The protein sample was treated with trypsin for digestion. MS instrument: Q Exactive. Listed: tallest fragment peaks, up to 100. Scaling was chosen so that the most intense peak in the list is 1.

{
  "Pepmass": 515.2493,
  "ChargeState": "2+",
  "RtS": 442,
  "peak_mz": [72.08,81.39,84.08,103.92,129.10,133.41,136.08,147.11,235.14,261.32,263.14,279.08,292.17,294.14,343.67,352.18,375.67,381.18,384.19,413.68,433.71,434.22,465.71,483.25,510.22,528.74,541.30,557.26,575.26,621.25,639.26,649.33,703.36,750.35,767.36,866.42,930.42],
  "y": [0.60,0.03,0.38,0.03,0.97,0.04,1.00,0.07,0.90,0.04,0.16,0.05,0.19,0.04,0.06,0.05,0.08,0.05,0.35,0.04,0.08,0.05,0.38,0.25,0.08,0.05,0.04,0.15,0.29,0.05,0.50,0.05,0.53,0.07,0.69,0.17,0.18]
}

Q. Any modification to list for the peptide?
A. Affirmative: oxidation on M7.

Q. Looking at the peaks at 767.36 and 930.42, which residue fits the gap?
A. A residue mass of 163.06, that of tyrosine (Y), matches the observed gap of 163.06.

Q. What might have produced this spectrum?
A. VYKEESM(ox)K - confident

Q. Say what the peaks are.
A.
147.11  y1
294.14  y2
381.18  y3
510.22  y4
639.26  y5
767.36  y6
384.19  y6++
930.42  y7
465.71  y7++
263.14  b2
129.10  y1-H2O
575.26  y5-CH4SO
621.25  y5-H2O
703.36  y6-CH4SO
352.18  y6-CH4SO++
375.67  y6-NH3++
866.42  y7-CH4SO
235.14  a2
483.25  precursor-CH4SO++
292.17  int(YK)
72.08  immonium V
84.08  immonium K-NH3
136.08  immonium Y

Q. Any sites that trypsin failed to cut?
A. 1 missed: after K3.